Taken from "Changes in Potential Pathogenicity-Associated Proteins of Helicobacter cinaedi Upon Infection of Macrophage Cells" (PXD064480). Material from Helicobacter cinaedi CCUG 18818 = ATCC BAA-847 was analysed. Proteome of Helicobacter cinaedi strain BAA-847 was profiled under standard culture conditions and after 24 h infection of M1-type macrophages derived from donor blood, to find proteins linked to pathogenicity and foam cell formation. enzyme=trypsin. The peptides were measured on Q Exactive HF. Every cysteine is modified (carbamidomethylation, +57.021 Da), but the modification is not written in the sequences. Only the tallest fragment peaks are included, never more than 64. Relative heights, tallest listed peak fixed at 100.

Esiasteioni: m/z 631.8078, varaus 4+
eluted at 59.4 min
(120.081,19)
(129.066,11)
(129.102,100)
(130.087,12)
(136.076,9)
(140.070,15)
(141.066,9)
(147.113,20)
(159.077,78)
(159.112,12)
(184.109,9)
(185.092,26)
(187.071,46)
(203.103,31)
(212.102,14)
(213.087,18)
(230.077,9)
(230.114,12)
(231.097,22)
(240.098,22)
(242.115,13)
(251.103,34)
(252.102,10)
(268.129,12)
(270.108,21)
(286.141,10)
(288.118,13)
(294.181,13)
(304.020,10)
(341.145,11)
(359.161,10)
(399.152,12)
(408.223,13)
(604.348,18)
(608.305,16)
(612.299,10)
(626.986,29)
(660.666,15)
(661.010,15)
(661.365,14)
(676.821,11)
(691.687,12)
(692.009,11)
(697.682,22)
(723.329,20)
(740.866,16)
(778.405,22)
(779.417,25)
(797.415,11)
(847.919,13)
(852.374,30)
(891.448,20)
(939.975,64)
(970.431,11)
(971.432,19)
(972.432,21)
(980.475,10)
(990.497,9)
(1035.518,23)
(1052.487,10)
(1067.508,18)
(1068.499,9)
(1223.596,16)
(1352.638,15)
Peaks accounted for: 147.113 [y1 +K] | 294.181 [y2 +F] | 408.223 [y3 +N] | 608.305 [y5 +AE] | 723.329 [y6 +D] | 852.374 [y7 +E] | 980.475 [y8 +K] | 1067.508 [y9 +S] | 1223.596 [y11 +GV] | 612.299 [y11^2+] | 1352.638 [y12 +E] | 676.821 [y12^2+] | 740.866 [y13^2+ +K] | 797.415 [y14^2+ +L] | 847.919 [y15^2+ +T] | 891.448 [y16^2+ +S] | 939.975 [y17^2+ +P] | 626.986 [y17^3+] | 990.497 [y18^2+ +T] | 660.666 [y18^3+] | 187.071 [b2 +DA] | 288.118 [b3 +T] | 129.102 [y1-18] | 130.087 [y1-17] | 270.108 [b3-18] | 399.152 [b4-18] | 159.077 [a2] | 185.092 [int. PS] | 203.103 [int. TE-28] | 212.102 [int. QT-18] | 213.087 [int. TE-18] | 230.114 [int. QT] | 231.097 [int. TE] | 268.129 [int. TPS-18] | 286.141 [int. TPS] | 120.081 [immonium F]
Proposed peptide: DATEQTPSTLKEGVSKEDAENFK - 0.99
Theoretical neutral mass: 2523.1977 Da; Mass error: +1.8 ppm; Backbone bonds with an ion: 18 of 22; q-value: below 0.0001; Protein: Large ribosomal subunit protein bL12 (rplL, A0AAI8MNQ1); Protein positions: 89-111; Order taken from the database: D1-A2, E4-Q5, G13-V14, A19-E20